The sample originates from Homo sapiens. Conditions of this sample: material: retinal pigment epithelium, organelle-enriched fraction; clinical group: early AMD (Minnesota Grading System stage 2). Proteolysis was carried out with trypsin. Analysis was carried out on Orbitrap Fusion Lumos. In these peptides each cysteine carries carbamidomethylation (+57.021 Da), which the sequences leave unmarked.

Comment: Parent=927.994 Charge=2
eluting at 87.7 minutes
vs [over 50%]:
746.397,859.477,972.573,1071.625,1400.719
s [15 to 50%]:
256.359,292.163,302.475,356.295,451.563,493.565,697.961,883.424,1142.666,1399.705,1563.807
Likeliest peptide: YKEEYAVLISEAQAIK (0.90)
Mods: none
Calculated monoisotopic mass: 1853.9775 Da
Bonds covered: 6 of 15
Protein's organism: Homo sapiens
Residues the ladder does not order: Y1-K2, E3-Y5, S10-K16
Labelled peaks: b2 = 292.163; y7 = 746.397; y8 = 859.477; b7 = 883.424; y9 = 972.573; y10 = 1071.625; y11 = 1142.666; y14 = 1563.807